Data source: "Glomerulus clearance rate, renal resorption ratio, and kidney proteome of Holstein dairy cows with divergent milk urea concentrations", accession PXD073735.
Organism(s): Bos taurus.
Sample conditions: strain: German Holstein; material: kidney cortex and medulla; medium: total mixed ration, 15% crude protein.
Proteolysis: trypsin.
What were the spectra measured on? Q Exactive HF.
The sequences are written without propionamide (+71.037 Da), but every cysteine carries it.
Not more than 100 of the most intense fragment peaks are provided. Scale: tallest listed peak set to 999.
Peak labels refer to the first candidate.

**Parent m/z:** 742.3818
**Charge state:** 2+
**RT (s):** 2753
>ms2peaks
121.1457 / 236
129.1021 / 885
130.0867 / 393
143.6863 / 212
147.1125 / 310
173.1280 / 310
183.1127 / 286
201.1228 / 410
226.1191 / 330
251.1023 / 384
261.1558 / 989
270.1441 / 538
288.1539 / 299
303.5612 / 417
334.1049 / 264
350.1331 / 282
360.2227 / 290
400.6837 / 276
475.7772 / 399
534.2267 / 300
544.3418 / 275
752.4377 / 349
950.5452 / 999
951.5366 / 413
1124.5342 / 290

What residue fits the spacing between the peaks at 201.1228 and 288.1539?
The two peaks differ by 87.0311; this matches serine (S), residue mass 87.0320.

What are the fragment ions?
950.5452 (y9), 261.1558 (y2), 129.1021 (y1-H2O), 270.1441 (b3-H2O), 201.1228 (b2), 475.7772 (y9^2), 130.0867 (y1-NH3), 752.4377 (y7), 147.1125 (y1), 173.1280 (a2), 534.2267 (b5), 288.1539 (b3), 1124.5342 (b11), 360.2227 (y3), 183.1127 (b2-H2O), 544.3418 (y5), 334.1049 (int(SMD))

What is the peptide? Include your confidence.
1. LSSMDPTHAALVNK (high)

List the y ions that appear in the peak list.
y1, y2, y3, y5, y7 and y9.